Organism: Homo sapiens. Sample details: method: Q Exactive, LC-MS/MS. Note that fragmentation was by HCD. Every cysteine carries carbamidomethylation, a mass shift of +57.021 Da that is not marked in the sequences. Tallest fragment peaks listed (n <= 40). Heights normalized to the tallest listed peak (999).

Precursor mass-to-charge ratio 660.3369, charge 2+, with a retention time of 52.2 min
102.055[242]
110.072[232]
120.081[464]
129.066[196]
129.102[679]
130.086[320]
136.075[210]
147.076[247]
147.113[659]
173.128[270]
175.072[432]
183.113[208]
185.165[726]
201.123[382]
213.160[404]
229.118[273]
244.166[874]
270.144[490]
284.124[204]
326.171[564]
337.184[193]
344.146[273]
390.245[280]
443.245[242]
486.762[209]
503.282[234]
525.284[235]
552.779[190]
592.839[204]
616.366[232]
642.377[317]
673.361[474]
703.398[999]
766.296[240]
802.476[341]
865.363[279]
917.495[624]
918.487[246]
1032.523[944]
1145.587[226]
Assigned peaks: {"y1-H2O": 129.10, "y1-NH3": 130.09, "a2": 147.08, "y1": 147.11, "SL-CO internal": 173.13, "b2": 175.07, "SL-H2O internal": 183.11, "SL internal": 201.12, "LD internal": 229.12, "y2": 244.17, "b3-H2O": 270.14, "LDD internal": 344.15, "y5": 503.28, "y6": 616.37, "y7": 703.40, "y9": 917.50, "y10": 1032.52}
Proposed sequence: SSLDDVSLASTPK
Confidence in the match: confident, 99%
Also possible: n/a
Modifications: none
Share of listed intensity explained: 54%
Backbone bonds with an ion: 8 of 12
Organism: Homo sapiens